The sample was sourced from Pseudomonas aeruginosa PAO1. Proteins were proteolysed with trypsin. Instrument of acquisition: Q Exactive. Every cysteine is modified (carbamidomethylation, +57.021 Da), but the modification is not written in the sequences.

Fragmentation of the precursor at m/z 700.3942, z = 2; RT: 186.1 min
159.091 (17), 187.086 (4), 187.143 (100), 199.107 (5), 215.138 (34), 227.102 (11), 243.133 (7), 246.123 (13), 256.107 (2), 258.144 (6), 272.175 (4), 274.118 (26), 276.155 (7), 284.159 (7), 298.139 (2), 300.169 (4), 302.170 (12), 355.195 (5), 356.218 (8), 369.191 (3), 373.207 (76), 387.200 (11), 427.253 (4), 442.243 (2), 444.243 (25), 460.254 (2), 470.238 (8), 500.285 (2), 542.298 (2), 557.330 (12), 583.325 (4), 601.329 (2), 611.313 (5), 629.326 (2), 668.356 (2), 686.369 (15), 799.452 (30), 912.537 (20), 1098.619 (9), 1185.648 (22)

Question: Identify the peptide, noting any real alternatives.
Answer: TLSWLLELAPEK (near certain)

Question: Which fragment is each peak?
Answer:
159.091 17 W immonium
187.086 4 ?
187.143 100 a2
199.107 5 internal PE-CO
215.138 34 b2
227.102 11 internal PE
243.133 7 internal LE
246.123 13 internal SW-CO
256.107 2 internal SW-H2O
258.144 6 y2-H2O
272.175 4 internal WL-CO
274.118 26 internal SW
276.155 7 y2
284.159 7 b3-H2O
298.139 2 internal APE
300.169 4 internal WL
302.170 12 b3
355.195 5 y3-H2O
356.218 8 internal LLE
369.191 3 internal LSW-H2O
373.207 76 y3
387.200 11 internal LSW
427.253 4 internal LELA
442.243 2 ?
444.243 25 y4
460.254 2 ?
470.238 8 b4-H2O
500.285 2 internal LSWL
542.298 2 internal WLLE
557.330 12 y5
583.325 4 b5-H2O
601.329 2 b5
611.313 5 ?
629.326 2 ?
668.356 2 y6-H2O
686.369 15 y6
799.452 30 y7
912.537 20 y8
1098.619 9 y9
1185.648 22 y10